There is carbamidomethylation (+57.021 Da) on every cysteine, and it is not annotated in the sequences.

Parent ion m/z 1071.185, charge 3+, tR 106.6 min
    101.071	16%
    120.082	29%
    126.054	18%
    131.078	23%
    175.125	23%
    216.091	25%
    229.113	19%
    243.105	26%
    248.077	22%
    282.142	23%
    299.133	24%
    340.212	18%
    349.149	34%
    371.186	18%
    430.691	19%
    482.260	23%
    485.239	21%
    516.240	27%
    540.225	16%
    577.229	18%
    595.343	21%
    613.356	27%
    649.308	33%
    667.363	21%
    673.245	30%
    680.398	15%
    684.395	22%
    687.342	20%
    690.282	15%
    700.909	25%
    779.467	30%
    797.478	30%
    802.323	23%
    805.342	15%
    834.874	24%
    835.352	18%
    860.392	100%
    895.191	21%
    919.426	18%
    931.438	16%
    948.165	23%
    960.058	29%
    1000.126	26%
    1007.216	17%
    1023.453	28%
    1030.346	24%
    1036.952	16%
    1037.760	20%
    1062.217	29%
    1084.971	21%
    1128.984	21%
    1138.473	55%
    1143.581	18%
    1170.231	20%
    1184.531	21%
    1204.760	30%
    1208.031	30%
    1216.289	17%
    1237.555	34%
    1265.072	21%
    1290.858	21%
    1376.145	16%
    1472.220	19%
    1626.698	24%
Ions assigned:
- 860.392: y6
- 1023.453: y7
- 1138.473: y8
- 1237.555: y9
- 1626.698: y12
- 1128.984: y18^2+
- 1208.031: y20^2+
- 613.356: b6
- 684.395: b7
- 797.478: b8
- 805.342: y12-17^2+
- 1084.971: y17-17^2+
- 282.142: b3-18
- 482.260: b5-18
- 595.343: b6-18
- 779.467: b8-18
- 299.133: internal-NPS
- 349.149: internal-SNF
- 101.071: immonium Q
- 120.082: immonium F
Proposed peptides:
  EVASILAIGTANPSNFFNQVDYPDYYFR	very likely
Mods: none
Monoisotopic mass: 3210.5298 Da
Explained intensity: 39%
Bonds covered: 9 of 27
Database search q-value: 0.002
Protein match: Stilbene synthase 1 (STS1, A0A1B2LQS7)
Neutral mass: 3210.533 Da
Specificity: one end was not made by the enzyme
Order not shown by the fragments: E1-L6, G9-T10, A11-F16, F17-Q19, P23-R28

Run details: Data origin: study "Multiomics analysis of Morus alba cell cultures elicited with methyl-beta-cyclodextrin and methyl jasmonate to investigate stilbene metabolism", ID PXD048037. The specimen is from Morus alba. Recorded for this sample: material: suspension culture cells; extract: total protein, phenol extraction, tryptic digest; time: 72 h. The peptides result from digestion with trypsin. How were the spectra acquired? On 6550 iFunnel Q-TOF LC/MS, using CID.